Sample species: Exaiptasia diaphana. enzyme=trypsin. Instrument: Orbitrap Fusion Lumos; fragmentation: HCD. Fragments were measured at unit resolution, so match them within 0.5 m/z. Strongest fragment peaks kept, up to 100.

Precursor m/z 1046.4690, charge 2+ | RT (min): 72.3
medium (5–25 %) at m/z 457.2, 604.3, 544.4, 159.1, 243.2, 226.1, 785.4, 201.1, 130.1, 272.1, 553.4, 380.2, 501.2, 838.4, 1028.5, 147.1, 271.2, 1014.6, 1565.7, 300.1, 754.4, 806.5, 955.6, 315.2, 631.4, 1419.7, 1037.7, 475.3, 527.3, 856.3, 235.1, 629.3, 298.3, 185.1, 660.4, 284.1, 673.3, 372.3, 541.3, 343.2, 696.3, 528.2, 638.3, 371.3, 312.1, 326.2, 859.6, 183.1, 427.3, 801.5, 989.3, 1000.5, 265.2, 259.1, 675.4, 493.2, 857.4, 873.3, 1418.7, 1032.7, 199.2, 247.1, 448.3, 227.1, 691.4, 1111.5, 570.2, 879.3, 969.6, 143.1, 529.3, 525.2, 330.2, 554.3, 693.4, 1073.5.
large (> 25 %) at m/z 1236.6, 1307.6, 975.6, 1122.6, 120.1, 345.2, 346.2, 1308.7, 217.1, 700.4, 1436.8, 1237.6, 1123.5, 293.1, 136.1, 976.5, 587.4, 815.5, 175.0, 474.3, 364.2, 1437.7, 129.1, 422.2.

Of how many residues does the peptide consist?
Peptide length = 17 residues.

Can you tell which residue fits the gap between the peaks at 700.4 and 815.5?
The gap is 115.1, which matches aspartate (D), residue mass 115.0.

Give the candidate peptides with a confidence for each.
- FSEYEEANFC(cam)DLIEGLR (firm)

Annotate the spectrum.
* 136.1 = Imm-Y
* 175.0 = y1+
* 217.1 = b2-H2O+
* 235.1 = b2+
* 271.2 = y2-NH3+
* 345.2 = y3+
* 364.2 = b3+
* 457.2 = y4-NH3+
* 474.3 = y4+
* 527.3 = b4+
* 587.4 = y5+
* 638.3 = b5-H2O+
* 700.4 = y6+
* 785.4 = b6+
* 815.5 = y7+
* 838.4 = b7-H2O+
* 856.3 = b7+
* 975.6 = y8+
* 976.5 = y8+ 13C
* 1037.7 = p-H2O++
* 1122.6 = y9+
* 1123.5 = y9+ 13C
* 1236.6 = y10+
* 1237.6 = y10+ 13C
* 1307.6 = y11+
* 1308.7 = y11+ 13C
* 1418.7 = y12-H2O+
* 1419.7 = y12-NH3+
* 1436.8 = y12+
* 1437.7 = y12+ 13C
* 1565.7 = y13+

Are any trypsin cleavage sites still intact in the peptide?
Missed cleavages: none.